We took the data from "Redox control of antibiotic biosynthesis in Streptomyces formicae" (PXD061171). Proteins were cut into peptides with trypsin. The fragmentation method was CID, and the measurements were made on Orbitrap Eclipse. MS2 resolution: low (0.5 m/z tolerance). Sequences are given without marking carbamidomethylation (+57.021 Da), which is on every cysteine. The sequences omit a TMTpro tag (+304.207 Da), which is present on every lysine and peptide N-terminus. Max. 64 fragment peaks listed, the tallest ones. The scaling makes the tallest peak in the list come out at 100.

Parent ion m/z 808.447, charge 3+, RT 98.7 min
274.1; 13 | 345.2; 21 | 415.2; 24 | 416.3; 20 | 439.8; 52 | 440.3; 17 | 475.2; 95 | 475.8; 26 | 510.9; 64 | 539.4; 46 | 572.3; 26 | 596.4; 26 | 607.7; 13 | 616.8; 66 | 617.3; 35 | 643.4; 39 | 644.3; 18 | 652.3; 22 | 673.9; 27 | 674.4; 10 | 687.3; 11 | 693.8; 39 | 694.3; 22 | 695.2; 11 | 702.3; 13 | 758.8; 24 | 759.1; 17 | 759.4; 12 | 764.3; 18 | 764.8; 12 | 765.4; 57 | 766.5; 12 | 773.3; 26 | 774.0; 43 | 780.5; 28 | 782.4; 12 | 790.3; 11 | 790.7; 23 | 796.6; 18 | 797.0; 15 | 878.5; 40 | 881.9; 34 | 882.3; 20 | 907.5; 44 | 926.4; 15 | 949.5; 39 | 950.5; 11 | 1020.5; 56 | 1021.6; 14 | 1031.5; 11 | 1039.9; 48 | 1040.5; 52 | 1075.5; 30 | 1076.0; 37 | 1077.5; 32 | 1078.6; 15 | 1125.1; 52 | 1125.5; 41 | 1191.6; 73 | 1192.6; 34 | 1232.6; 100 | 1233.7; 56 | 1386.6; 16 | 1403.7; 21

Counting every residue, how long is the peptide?
The peptide has 20 residues.

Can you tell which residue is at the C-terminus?
R (arginine).

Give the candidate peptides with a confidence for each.
- FAEILAAGNPDLTYANLAVR (prob. 99%)

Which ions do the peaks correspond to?
274.1 = y2; 345.2 = y3; 572.3 = y5; 643.4 = y6; 907.5 = y8; 1232.6 = y11; 616.8 = y11^2; 673.9 = y12^2; 773.3 = y15^2; 652.3 = b3; 765.4 = b4; 878.5 = b5; 949.5 = b6; 1077.5 = b8; 1191.6 = b9; 596.4 = b9^2; 758.8 = b12^2; 926.4 = b15^2; 1040.5 = b17^2; 1076.0 = b18^2; 1125.1 = b19^2; 440.3 = y4-H2O; 764.3 = y15-H2O^2; 881.9 = b14-H2O^2; 510.9 = y9^2 or b7^2; 702.3 = y13^2 or b11^2; 1020.5 = y9 or b7; 1403.7 = y13 or b11; 644.3 = y6 13C; 766.5 = b4 13C; 950.5 = b6 13C; 1078.6 = b8 13C; 1192.6 = b9 13C; 1233.7 = y11 13C

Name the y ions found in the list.
y2, y3, y5, y6, y8, y11, y12 and y15.